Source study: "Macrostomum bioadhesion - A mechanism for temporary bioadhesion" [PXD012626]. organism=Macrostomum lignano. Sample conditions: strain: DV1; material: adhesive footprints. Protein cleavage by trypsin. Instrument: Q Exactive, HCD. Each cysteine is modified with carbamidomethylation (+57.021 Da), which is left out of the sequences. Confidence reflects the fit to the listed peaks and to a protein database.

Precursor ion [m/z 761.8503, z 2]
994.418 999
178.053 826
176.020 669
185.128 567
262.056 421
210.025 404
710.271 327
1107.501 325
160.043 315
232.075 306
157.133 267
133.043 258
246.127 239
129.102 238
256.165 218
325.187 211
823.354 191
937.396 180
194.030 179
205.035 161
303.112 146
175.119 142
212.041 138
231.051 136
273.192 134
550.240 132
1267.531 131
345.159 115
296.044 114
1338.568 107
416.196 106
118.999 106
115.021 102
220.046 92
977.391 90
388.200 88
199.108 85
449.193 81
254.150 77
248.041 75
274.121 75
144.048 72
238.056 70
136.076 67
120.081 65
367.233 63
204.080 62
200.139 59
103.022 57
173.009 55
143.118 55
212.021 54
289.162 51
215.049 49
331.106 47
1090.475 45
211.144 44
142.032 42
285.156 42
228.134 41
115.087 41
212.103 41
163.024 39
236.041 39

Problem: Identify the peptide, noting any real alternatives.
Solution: LAACIGNLCTCNR
Assignment confidence: firm, 99%

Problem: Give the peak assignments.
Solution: {"Imm-C(cam)": 133.043, "a2": 157.133, "y1": 175.119, "b2": 185.128, "b3": 256.165, "int(IGN)": 285.156, "y2": 289.162, "int(AAC)": 303.112, "int(ACI)": 345.159, "a4": 388.200, "b4": 416.196, "y3": 449.193, "y4": 550.240, "y5": 710.271, "y6": 823.354, "y7": 937.396, "y8-17": 977.391, "y8": 994.418, "y9-17": 1090.475, "y9": 1107.501, "y10": 1267.531, "y11": 1338.568}